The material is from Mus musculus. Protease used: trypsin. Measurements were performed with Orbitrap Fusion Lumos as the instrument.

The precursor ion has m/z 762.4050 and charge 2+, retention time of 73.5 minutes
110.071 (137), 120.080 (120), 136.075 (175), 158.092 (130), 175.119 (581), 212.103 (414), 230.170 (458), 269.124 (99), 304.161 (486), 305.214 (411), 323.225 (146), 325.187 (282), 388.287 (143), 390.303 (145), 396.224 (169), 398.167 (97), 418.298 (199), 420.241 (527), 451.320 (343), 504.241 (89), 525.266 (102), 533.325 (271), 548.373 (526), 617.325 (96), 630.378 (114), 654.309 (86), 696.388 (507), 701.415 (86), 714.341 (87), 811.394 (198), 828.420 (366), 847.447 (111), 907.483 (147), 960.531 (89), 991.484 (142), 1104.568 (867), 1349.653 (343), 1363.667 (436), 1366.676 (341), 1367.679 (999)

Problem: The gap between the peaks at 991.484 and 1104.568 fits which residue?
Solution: Here the gap is 113.084, a match for leucine or isoleucine (L/I) with its residue mass of 113.084.

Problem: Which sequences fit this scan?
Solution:
#1 [TMTpro]-DLYPNLAEER (secure, 99%)

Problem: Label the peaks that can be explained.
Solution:
136.075 → Y immonium
158.092 → y1-NH3
175.119 → y1
212.103 → internal PN
304.161 → y2
305.214 → cleaved tag
325.187 → internal PNL
396.224 → internal PNLA
420.241 → b1
504.241 → y4
525.266 → internal PNLAE
533.325 → b2
617.325 → y5
654.309 → internal PNLAEE
696.388 → b3
714.341 → y6-NH3
811.394 → y7-NH3
828.420 → y7
907.483 → b5
991.484 → y8
1104.568 → y9

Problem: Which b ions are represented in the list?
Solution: b1, b2, b3 and b5.

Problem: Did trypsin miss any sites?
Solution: The peptide contains none.